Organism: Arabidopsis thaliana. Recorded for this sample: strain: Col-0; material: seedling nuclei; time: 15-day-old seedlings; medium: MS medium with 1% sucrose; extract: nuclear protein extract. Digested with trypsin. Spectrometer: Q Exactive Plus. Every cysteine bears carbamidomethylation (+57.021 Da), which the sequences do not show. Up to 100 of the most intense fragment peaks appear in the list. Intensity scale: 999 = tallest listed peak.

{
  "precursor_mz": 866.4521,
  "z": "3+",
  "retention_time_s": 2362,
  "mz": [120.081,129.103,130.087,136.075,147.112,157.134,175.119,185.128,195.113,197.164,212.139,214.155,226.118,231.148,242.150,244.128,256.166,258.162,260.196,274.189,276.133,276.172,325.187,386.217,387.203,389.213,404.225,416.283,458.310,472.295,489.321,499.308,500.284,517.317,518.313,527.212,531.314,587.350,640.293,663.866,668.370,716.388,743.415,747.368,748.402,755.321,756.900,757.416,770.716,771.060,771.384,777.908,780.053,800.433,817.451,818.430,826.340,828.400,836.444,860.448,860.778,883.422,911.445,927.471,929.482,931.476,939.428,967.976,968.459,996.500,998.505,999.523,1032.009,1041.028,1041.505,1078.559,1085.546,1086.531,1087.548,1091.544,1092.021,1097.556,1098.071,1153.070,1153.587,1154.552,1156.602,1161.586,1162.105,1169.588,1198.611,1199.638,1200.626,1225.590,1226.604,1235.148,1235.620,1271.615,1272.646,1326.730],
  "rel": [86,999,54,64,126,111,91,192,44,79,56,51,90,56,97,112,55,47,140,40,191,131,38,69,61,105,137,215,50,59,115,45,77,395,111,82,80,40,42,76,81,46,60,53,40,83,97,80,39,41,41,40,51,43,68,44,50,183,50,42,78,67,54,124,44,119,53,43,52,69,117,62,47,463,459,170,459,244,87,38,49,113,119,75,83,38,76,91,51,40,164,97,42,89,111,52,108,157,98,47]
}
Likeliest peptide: KFQLPENADLDKISAVCHDGVLK (0.99)
Modifications: only the fixed ones; Error: +1.0 ppm; Intensity explained: 60%; Cleavages seen: 18 of 22; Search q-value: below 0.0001; Protein: 17.6 kDa class II heat shock protein (HSP17.6, P29830); Location: 111-133; Taxon: Arabidopsis thaliana; Observed mass: 2596.334 Da; Order taken from the database: P5-E6, N7-D9, G20-V21
Fragment assignments: 129.103 is y_1-H2O, 1041.028 is y_19^2, 1085.546 is y_10, 517.317 is b_4, 416.283 is y_4, 276.133 is internal-FQ, 828.400 is y_7, 1198.611 is y_11, 1271.615 is b_11, 260.196 is y_2, 404.225 is b_3, 276.172 is b_2, 147.112 is y_1, 927.471 is y_8, 998.505 is y_9, 489.321 is a_4, 1097.556 is y_20^2, 244.128 is internal-DK, 1226.604 is y_22-NH3^2, 756.900 is b_13^2, 242.150 is internal-QL, 1161.586 is y_21^2, 120.081 is F immonium, 527.212 is internal-PENAD, 668.370 is y_6, 531.314 is y_5, 860.778 is parent-NH3^3, 500.284 is b_4-NH3, 663.866 is y_12^2, 1156.602 is b_10, 1153.070 is y_21-NH3^2, 386.217 is b_3-H2O, 387.203 is b_3-NH3, 743.415 is b_6, 911.445 is b_8-NH3, 130.087 is y_1-NH3, 1235.148 is y_22^2, 214.155 is internal-QL-CO, 1326.730 is y_12, 1032.009 is y_19-H2O^2, 258.162 is b_2-H2O, 499.308 is b_4-H2O, 800.433 is b_14^2, 640.293 is internal-PENADL, 860.448 is parent-H2O^3, 777.908 is y_14^2, 1169.588 is b_21^2, 748.402 is b_13-NH3^2, 1091.544 is b_19^2